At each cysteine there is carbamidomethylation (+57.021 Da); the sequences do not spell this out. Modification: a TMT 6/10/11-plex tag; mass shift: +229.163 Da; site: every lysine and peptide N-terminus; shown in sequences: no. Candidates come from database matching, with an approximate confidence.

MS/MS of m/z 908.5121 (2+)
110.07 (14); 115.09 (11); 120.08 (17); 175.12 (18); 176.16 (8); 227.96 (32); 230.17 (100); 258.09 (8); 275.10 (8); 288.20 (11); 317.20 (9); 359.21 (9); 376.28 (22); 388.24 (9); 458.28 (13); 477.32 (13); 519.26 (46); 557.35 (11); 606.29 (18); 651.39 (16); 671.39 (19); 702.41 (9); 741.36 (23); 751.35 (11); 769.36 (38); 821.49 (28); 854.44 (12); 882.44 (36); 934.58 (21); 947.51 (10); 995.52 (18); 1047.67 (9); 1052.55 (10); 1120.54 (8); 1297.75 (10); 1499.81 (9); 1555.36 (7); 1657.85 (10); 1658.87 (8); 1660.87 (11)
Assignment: SSDSYILGLSSTK, firm
Formula: C74[13C]8H136N16[15N]2O27 | Monoisotopic mass: 1815.0031 Da | Explained intensity: 64% | Source protein: Sorting nexin (SH3PX1, Q9NCC3) | Taxon: Drosophila melanogaster | Residues the ladder does not order: S2-D3
Peak assignments:
  230.17 tag ion
  519.26 b3
  769.36 b5
  882.44 b6
  821.49 y6
  741.36 a5
  376.28 y1
  934.58 y7
  995.52 b7
  606.29 b4
  651.39 y4
  477.32 y2
  854.44 a6
  751.35 b5-H2O
  1052.55 b8
  1297.75 y10
  1047.67 y8
  317.20 b1
  1499.81 y12

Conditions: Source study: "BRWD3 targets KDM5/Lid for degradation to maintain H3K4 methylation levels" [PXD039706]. Species sampled: Drosophila melanogaster. Sample conditions: material: embryos; time: 18-24 h after egg laying; extract: anti-HA immunoprecipitation; mixed conditions: BRWD3-HA IP and Oregon-R control IP, 3 replicates each. Proteins were digested with trypsin. The instrument in this experiment was Orbitrap Fusion; ions were fragmented by HCD.